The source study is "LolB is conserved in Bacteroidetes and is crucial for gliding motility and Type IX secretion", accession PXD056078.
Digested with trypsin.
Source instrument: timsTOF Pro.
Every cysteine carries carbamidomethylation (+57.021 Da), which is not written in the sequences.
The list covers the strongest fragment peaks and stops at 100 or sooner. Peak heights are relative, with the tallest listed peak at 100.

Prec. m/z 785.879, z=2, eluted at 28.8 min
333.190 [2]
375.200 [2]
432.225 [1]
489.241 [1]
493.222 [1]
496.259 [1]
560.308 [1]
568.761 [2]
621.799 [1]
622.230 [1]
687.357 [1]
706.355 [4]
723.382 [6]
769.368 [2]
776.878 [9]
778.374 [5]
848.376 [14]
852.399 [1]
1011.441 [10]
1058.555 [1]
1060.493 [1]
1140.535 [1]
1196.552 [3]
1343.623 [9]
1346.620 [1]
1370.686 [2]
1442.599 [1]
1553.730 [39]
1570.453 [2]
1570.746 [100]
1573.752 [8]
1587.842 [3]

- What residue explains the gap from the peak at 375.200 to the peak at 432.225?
  The distance between the peaks is 57.025, which fits the residue mass of glycine (G), 57.021.

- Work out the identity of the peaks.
  y4+ 489.241; y7+ +PMM 848.376; y8+ +Y 1011.441; y11+ +FGK 1343.623; b3+ +QVF 375.200; b4+ +G 432.225; b6+ +KY 723.382; b10+ 1196.552; b6-NH3+ 706.355; precursor-H2O++ 776.878; precursor+ 1570.746; FGK internal 333.190; FGKY internal 496.259

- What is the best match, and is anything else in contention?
  QVFGKYPMMNAER (very high)

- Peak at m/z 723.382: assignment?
  The ion b6+ gives the peak at m/z 723.382; it corresponds to the first 6 residues (QVFGKY), charge 1+.

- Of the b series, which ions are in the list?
  b3, b4, b6 and b10.

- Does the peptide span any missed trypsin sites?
  1, on the C-terminal side of K5.

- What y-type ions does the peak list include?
  y4, y7, y8 and y11.